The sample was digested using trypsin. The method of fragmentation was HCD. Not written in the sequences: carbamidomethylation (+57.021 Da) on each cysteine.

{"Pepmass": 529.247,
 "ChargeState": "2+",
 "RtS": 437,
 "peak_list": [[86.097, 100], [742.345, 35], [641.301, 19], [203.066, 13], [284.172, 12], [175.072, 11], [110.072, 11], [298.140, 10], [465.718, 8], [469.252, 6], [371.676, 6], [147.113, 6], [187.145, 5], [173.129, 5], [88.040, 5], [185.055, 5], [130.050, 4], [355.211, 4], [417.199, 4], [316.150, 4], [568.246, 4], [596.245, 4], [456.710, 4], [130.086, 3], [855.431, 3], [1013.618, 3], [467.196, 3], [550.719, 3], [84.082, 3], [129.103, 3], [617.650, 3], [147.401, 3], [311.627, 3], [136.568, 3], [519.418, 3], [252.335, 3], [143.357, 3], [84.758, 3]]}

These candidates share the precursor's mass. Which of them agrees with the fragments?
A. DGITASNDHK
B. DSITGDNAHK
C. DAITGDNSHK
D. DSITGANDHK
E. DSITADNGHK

B. How many b and y ions match? 2 for A, 11 for B, 2 for C, 9 for D and 9 for E.

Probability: 90%
Peak assignments:
84.08	immonium K-NH3
86.10	immonium L/I
88.04	a(1)
110.07	immonium H
129.10	y(1)-H2O
130.09	y(1)-NH3
147.11	y(1)
175.07	a(2)
185.06	b(2)-H2O
203.07	b(2)
284.17	y(2)
298.14	b(3)-H2O
316.15	b(3)
355.21	y(3)
371.68	y(7)²⁺
417.20	b(4)
469.25	y(4)
641.30	y(6)
742.35	y(7)
855.43	y(8)